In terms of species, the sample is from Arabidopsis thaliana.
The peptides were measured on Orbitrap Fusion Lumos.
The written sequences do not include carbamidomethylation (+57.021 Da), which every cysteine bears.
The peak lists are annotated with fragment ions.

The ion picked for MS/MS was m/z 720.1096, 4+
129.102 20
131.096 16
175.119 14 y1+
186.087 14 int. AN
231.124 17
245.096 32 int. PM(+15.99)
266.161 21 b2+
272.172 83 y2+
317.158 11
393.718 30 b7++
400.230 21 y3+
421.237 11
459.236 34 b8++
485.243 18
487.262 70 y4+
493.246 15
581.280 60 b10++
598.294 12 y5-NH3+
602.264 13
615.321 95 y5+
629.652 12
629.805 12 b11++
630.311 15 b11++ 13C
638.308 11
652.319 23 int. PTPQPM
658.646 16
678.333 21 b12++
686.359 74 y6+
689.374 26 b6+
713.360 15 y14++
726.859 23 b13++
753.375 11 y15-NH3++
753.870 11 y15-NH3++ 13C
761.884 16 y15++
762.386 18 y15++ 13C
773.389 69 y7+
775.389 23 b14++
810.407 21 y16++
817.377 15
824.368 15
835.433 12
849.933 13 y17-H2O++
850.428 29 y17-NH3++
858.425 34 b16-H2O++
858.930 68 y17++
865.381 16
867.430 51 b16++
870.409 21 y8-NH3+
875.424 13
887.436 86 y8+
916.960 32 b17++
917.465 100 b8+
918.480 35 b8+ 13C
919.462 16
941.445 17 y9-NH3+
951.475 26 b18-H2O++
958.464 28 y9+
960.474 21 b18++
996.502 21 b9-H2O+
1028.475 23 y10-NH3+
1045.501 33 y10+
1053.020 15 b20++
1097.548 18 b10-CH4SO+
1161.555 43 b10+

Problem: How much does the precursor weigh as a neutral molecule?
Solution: Multiplying (m/z − 1.00728) by 4 gives a neutral mass of 2876.409 Da.

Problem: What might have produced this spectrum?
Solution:
1. KHPTPQPMPM(+15.99)PPPPPSVSANSAQSQPR [fairly confident]
2. KHPTPQPM(+15.99)PMPPPPPSVSANSAQSQPR [doubtful]
Positional isomers that this scan does not fully resolve.

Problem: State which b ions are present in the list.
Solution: b2, b6, b7, b8, b10, b11, b12, b13, b14, b16, b17, b18 and b20.

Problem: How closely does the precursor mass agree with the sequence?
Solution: The calculated value is m/z 720.1088, and the resulting error is +1.1 ppm.

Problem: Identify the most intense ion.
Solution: The peak at m/z 917.465 belongs to b8+, i.e. the first 8 residues (KHPTPQPM), charge 1+.

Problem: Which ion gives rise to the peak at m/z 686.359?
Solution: The annotation at m/z 686.359 is y6+, which stands for the last 6 residues (AQSQPR), charge 1+.